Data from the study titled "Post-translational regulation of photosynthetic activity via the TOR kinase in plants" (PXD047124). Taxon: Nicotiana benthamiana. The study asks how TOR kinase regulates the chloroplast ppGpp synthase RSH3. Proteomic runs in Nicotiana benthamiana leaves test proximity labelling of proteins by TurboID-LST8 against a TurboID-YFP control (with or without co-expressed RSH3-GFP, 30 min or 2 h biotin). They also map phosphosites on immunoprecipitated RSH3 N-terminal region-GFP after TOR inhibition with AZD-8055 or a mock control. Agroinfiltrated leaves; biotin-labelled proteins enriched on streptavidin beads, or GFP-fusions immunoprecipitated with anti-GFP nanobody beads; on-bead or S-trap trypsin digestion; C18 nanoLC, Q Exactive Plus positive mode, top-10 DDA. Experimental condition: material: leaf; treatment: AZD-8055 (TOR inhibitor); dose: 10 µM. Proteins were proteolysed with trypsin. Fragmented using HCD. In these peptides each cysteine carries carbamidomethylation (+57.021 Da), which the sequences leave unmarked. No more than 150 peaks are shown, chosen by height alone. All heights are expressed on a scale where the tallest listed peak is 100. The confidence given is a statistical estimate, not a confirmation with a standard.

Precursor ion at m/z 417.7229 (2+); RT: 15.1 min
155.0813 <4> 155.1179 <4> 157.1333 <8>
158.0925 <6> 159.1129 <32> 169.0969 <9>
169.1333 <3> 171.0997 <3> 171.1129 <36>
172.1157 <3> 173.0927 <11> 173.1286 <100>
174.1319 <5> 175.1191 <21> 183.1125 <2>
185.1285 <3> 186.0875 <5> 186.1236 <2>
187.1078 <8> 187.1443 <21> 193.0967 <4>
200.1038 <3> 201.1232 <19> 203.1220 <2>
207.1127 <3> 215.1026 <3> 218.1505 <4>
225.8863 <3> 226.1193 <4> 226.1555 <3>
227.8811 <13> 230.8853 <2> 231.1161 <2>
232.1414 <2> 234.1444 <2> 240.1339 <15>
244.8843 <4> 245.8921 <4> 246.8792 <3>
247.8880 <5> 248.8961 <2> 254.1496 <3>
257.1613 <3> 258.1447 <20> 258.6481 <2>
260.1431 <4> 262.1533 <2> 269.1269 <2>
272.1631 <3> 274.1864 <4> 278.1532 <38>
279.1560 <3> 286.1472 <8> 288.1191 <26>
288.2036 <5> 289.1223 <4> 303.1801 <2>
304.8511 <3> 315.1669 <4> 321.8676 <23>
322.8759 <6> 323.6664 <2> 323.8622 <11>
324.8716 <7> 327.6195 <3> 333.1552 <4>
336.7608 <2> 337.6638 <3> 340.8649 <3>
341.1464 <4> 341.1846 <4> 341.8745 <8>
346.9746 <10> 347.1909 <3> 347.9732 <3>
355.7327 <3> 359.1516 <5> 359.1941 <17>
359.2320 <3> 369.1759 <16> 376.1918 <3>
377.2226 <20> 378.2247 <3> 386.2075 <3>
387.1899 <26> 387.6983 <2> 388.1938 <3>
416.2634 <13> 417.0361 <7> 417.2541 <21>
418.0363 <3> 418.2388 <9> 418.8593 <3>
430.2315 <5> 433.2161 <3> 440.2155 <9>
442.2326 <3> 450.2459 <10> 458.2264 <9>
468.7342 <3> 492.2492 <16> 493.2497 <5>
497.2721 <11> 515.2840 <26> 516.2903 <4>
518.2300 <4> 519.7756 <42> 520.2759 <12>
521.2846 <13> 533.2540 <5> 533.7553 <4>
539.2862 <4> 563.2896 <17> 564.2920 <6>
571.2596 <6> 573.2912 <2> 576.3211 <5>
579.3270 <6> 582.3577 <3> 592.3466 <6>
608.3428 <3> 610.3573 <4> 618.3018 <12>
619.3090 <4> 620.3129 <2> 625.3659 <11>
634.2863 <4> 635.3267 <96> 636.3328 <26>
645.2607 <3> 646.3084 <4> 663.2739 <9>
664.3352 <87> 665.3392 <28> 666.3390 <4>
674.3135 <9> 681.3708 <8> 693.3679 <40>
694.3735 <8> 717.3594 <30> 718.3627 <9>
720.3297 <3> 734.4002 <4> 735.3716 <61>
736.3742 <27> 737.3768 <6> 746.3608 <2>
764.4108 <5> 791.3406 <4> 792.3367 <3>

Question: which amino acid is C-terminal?
The residue is lysine (K).

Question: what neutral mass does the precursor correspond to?
From (m/z − 1.00728) × 2 we get 833.431 Da.

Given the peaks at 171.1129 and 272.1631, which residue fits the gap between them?
Measured gap 101.0502 versus residue mass 101.0477: a match to threonine (T).

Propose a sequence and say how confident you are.
VATADVMK 0.99

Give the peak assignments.
b2 171.1129
b2 iso1 172.1157
b3-H2O 254.1496
y2-H2O 260.1431
b3 272.1631
y2 278.1532
y2 iso1 279.1560
int(TAD) 288.1191
int(TAD) iso1 289.1223
y6-H2O 2+ 323.6664
y3 377.2226
y3 iso1 378.2247
int(TADV) 387.1899
int(TADV) iso1 388.1938
a5 430.2315
b5-H2O 440.2155
b5 458.2264
y4 492.2492
y4 iso1 493.2497
b6-H2O 539.2862
y5 563.2896
y5 iso1 564.2920
y6 664.3352
y6 iso1 665.3392
y6 iso2 666.3390
y7-H2O 717.3594
y7-H2O iso1 718.3627
y7 735.3716
y7 iso1 736.3742
y7 iso2 737.3768

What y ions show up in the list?
y2, y3, y4, y5, y6 and y7.